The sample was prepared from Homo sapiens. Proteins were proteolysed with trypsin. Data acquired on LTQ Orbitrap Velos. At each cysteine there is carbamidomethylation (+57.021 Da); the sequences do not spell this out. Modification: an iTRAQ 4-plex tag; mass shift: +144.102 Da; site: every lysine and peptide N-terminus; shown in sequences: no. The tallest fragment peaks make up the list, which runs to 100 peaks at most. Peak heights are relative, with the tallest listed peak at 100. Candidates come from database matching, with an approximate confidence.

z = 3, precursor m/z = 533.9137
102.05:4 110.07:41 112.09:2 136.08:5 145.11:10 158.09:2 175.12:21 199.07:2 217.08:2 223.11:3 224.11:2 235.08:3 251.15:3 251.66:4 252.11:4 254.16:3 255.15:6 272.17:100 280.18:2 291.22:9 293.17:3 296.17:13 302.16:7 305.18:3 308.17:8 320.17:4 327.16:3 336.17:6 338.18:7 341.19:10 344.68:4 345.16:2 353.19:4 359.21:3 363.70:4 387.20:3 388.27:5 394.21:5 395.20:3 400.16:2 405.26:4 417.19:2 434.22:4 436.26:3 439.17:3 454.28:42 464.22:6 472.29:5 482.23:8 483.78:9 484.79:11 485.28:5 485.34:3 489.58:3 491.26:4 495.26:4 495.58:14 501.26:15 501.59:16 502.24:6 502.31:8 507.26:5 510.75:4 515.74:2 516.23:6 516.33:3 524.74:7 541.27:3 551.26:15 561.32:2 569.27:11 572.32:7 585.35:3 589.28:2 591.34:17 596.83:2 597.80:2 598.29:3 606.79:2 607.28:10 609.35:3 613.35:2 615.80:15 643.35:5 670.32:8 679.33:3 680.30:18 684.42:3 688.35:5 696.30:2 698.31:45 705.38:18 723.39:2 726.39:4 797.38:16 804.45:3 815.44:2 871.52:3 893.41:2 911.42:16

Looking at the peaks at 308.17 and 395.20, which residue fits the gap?
The gap comes to 87.03. The residue that fits is serine (S), residue mass 87.03.

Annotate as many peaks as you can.
102.05 = immonium E | 110.07 = immonium H | 112.09 = immonium R-17 | 136.08 = immonium Y | 145.11 = tag ion | 158.09 = y(1)-17 | 175.12 = y(1) | 199.07 = internal-SE-18 | 217.08 = internal-SE | 224.11 = internal-NH-28 | 251.15 = internal-HL | 252.11 = internal-NH | 254.16 = y(2)-18 | 255.15 = y(2)-17 | 272.17 = y(2) | 280.18 = a(1) | 296.17 = y(5)-98(2+) | 308.17 = b(1) | 341.19 = y(3)-98 | 345.16 = y(5)(2+) | 353.19 = y(6)-98(2+) | 395.20 = b(2) | 439.17 = y(3) | 454.28 = y(4)-98 | 464.22 = b(3)-18 | 482.23 = b(3) | 501.26 = precursor-98(3+) | 501.59 = precursor-98(3+) 13C | 515.74 = b(8)-18(2+) | 524.74 = b(8)(2+) | 541.27 = a(4) | 551.26 = b(4)-18 | 569.27 = b(4) | 591.34 = y(5)-98 | 597.80 = y(11)-98(2+) | 615.80 = b(10)-98(2+) | 670.32 = a(5) | 680.30 = b(5)-18 | 698.31 = b(5) | 705.38 = y(6)-98 | 797.38 = b(6) | 804.45 = y(7)-98 | 893.41 = b(7)-18 | 911.42 = b(7)

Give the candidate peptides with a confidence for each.
  YSSSEVNHLS(ph)PR, 99%

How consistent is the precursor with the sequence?
Theoretical m/z 533.9143; mass error -1.2 ppm.

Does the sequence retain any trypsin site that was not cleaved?
None present.